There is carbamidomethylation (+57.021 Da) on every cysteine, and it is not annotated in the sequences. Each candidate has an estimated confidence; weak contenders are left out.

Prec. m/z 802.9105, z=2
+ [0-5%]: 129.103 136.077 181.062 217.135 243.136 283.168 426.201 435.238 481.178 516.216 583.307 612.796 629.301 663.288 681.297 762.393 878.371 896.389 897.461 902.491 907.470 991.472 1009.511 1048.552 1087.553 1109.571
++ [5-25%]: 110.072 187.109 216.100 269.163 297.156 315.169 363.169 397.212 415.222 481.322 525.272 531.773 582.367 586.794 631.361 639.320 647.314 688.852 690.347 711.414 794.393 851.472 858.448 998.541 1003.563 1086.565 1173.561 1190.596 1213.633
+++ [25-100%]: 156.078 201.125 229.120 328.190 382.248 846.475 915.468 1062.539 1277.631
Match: DIVSQFGM[Oxidation]ETVILH (0.99)
Modified residues: oxidation on M8
Monoisotopic mass: 1603.7916 Da
Error: +9.2 ppm
Share of listed intensity explained: 84%
Neutral mass: 1603.806 Da
Stretches of unproven order: D1-I2
Interpreted peaks: immonium H (110.072), y_1 (156.078), internal-VS (187.109), a_2 (201.125), internal-SQ (216.100), b_2 (229.120), y_2 (269.163), internal-VSQ-18 (297.156), internal-VSQ (315.169), b_3 (328.190), internal-SQF (363.169), y_3 (382.248), b_4-18 (397.212), b_4 (415.222), internal-FGM[Oxidation]E (481.178), y_4 (481.322), b_5-18 (525.272), y_9^2 (531.773), y_5 (582.367), y_10-18^2 (586.794), y_11^2 (639.320), y_12^2 (688.852), b_6 (690.347), y_6 (711.414), p-17^2 (794.393), y_8-64 (851.472), y_7 (858.448), y_8-18 (897.461), y_8 (915.468), y_9-64 (998.541), y_9 (1062.539), y_10-17 (1173.561), y_10 (1190.596), y_11-64 (1213.633), y_11 (1277.631)

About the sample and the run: The sample is from Homo sapiens. Fragmentation mode: HCD.